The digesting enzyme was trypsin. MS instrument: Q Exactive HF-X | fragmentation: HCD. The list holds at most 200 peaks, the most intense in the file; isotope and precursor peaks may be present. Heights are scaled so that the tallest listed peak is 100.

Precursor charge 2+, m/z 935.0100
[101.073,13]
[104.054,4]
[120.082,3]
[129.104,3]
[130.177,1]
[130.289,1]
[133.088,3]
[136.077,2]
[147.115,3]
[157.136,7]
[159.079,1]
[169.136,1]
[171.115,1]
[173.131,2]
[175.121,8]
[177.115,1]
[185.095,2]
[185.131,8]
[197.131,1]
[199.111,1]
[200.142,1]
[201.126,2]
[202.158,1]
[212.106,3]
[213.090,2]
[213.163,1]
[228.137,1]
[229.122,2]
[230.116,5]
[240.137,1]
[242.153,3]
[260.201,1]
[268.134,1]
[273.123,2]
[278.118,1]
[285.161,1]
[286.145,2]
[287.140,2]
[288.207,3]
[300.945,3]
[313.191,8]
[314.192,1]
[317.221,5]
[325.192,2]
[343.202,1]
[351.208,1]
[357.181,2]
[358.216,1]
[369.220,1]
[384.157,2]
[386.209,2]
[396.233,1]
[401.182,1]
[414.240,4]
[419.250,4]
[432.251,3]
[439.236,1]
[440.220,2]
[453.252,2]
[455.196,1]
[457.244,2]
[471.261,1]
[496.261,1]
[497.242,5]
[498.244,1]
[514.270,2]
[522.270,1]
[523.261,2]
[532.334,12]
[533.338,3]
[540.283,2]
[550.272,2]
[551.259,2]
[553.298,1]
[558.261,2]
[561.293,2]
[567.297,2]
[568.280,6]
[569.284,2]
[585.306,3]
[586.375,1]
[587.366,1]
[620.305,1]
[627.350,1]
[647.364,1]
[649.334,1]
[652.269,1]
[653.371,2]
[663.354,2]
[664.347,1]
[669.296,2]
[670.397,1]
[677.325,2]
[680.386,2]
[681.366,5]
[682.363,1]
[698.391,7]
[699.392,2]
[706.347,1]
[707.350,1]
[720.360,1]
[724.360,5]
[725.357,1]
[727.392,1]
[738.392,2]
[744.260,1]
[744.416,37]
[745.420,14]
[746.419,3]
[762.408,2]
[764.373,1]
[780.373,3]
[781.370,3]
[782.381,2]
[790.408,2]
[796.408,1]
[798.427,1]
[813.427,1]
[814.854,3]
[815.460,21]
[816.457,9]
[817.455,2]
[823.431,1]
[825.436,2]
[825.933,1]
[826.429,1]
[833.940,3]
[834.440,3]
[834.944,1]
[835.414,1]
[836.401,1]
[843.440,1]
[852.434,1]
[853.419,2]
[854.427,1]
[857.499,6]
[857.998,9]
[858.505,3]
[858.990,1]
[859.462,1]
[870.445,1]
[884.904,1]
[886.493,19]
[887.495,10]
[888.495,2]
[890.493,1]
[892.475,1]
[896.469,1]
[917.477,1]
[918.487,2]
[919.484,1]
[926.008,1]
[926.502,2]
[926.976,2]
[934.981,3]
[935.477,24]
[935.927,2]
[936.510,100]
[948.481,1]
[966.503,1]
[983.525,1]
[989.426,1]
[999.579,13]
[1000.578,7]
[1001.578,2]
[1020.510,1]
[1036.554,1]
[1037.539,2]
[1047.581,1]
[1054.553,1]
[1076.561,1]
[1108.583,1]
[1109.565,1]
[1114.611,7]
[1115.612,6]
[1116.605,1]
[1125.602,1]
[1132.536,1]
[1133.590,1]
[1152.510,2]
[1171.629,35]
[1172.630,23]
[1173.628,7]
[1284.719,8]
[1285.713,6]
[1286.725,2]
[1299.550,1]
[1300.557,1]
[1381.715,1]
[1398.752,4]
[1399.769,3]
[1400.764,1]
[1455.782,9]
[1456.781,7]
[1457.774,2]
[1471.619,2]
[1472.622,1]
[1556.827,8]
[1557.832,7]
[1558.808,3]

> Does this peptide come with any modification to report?
Negative.

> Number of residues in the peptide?
18 residues.

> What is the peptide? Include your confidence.
ALQTGNLGDLAAPDLMIR
Confidence in the match: secure, 99%
Other possibilities: -

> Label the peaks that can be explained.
[(101.07, "immonium Q"), (104.05, "immonium M"), (157.14, "a2"), (159.08, "internal-TG"), (171.12, "internal-LG"), (175.12, "y1"), (185.10, "internal-PD-CO"), (185.13, "b2"), (200.14, "internal-NL-CO"), (201.13, "internal-DL-CO"), (212.11, "internal-QT-H2O"), (213.09, "internal-PD"), (228.14, "internal-NL"), (229.12, "internal-DL"), (230.12, "internal-QT"), (240.14, "internal-AAP"), (242.15, "internal-LQ"), (273.12, "internal-TGN"), (285.16, "internal-GNL"), (286.15, "internal-LGD"), (287.14, "internal-QTG"), (288.21, "y2"), (313.19, "b3"), (314.19, "b3 iso1"), (325.19, "internal-LQT-H2O"), (343.20, "internal-LQT"), (357.18, "internal-GDLA"), (386.21, "internal-TGNL"), (396.23, "b4-H2O"), (401.18, "internal-QTGN"), (414.24, "b4"), (419.25, "y3"), (453.25, "b5-H2O"), (471.26, "b5"), (532.33, "y4"), (533.34, "y4 iso1"), (567.30, "b6-H2O"), (568.28, "b6-NH3"), (569.28, "b6-NH3 iso1"), (585.31, "b6"), (647.36, "y5"), (670.40, "a7"), (680.39, "b7-H2O"), (681.37, "b7-NH3"), (682.36, "b7-NH3 iso1"), (698.39, "b7"), (699.39, "b7 iso1"), (727.39, "y6-NH3"), (738.39, "b8-NH3"), (744.42, "y6"), (745.42, "y6 iso1"), (746.42, "y6 iso2"), (798.43, "y7-NH3"), (815.46, "y7"), (816.46, "y7 iso1"), (817.46, "y7 iso2"), (833.94, "y16-H2O++"), (834.44, "y16-H2O++ iso1"), (834.94, "y16-H2O++ iso2"), (852.43, "b9-H2O"), (853.42, "b9-NH3"), (854.43, "b9-NH3 iso1"), (870.45, "b9"), (886.49, "y8"), (887.50, "y8 iso1"), (888.50, "y8 iso2"), (890.49, "y17-H2O++"), (926.01, "p-H2O++"), (926.50, "p-NH3++"), (966.50, "b10-NH3"), (983.53, "b10"), (999.58, "y9"), (1000.58, "y9 iso1"), (1001.58, "y9 iso2"), (1036.55, "b11-H2O"), (1037.54, "b11-NH3"), (1108.58, "b12-NH3"), (1114.61, "y10"), (1115.61, "y10 iso1"), (1125.60, "b12"), (1171.63, "y11"), (1172.63, "y11 iso1"), (1173.63, "y11 iso2"), (1284.72, "y12"), (1285.71, "y12 iso1"), (1286.73, "y12 iso2"), (1398.75, "y13"), (1455.78, "y14"), (1456.78, "y14 iso1"), (1457.77, "y14 iso2"), (1556.83, "y15"), (1557.83, "y15 iso1")]